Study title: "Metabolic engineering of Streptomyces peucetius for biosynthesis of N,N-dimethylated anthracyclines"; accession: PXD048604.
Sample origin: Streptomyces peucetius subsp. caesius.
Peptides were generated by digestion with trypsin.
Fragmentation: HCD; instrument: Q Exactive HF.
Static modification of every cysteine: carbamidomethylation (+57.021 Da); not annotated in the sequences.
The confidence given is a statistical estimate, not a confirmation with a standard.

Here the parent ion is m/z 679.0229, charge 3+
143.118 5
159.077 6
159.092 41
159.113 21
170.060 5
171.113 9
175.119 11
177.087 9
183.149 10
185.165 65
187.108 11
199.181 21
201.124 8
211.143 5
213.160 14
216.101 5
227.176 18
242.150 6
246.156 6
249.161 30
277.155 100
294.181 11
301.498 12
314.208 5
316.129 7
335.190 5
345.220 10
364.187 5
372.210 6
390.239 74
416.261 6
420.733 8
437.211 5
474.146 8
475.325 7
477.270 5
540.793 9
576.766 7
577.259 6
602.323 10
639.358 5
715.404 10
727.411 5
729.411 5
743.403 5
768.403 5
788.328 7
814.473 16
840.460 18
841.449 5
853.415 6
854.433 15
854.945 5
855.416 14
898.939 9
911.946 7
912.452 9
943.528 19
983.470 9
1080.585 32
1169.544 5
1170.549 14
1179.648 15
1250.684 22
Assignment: LVDGN(deam)DAVAVHEVLGEAVAR (95%)
Mods: deamidation on N5 | Formula: C87H143N25O31 | Theoretical neutral mass: 2034.0382 Da | Error: +4.3 ppm | Bond coverage: 14 of 19 | Protein: Pyruvate dehydrogenase (Acetyl-transferring) E1 component subunit alpha (pdhA, A0ABY6IHU1) | Observed mass: 2034.047 Da
Peak assignments: 175.119 y1+ | 185.165 a2+ | 213.160 b2+ | 242.150 internal AVA | 246.156 y2+ | 345.220 y3+ | 416.261 y4+ | 437.211 internal AVHE | 540.793 y10++ | 602.323 y6+ | 715.404 y7+ | 768.403 y15++ | 814.473 y8+ | 854.433 y17++ | 911.946 y18++ | 912.452 y18++ 13C | 943.528 y9+ | 1080.585 y10+ | 1179.648 y11+ | 1250.684 y12+